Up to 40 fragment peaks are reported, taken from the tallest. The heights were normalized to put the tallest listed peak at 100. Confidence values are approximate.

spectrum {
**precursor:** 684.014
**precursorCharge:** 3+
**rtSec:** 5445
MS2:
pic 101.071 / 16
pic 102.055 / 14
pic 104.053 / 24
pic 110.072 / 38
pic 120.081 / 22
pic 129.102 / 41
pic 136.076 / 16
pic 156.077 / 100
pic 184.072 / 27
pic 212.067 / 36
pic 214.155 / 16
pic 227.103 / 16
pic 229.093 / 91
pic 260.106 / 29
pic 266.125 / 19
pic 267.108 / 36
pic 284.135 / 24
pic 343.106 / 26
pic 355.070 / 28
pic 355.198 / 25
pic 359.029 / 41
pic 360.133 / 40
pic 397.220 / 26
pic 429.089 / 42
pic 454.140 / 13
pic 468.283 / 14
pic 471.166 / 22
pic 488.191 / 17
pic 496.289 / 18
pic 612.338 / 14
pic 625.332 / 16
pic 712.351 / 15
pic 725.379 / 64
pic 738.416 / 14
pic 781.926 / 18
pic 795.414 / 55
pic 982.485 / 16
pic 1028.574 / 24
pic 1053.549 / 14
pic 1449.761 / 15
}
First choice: NNMQIPEKLEDLEVIQH (near certain, 99%)
Calculated mass: 2049.0201 Da
Share of listed intensity explained: 70%
Bond coverage: 12 of 16
Taxon: Homo sapiens
Measured neutral mass: 2049.020 Da
Specificity: one end was not made by the enzyme
Order not shown by the fragments: P6-E7, K8-L9, E10-D11
Fragment annotation:
101.071  immonium Q
102.055  immonium E
104.053  immonium M
110.072  immonium H
156.077  y1+
212.067  b2-NH3+
227.103  PE internal
229.093  b2+
260.106  MQ internal
266.125  y2-H2O+
267.108  y2-NH3+
284.135  y2+
343.106  b3-NH3+
355.198  PEK internal
360.133  b3+
397.220  y3+
468.283  IPEK internal
471.166  b4-NH3+
488.191  b4+
496.289  y4+
612.338  y10++
625.332  y5+
712.351  PEKLED internal
725.379  y12++
738.416  y6+
781.926  y13++
982.485  y8+
1449.761  y12+

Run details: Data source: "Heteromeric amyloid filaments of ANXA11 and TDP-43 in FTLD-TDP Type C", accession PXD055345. Sample species: Homo sapiens. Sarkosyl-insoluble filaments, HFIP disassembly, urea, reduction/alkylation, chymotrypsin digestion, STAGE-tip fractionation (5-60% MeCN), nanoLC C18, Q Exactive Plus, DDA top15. Experimental condition: material: prefrontal cortex, sarkosyl-insoluble filament extract; clinical group: FTLD-TDP type C; extract: sarkosyl-insoluble, chymotrypsin digest; fraction: 3. Proteolytic enzyme: chymotrypsin. Fragment spectra were generated by HCD and measured on Q Exactive Plus.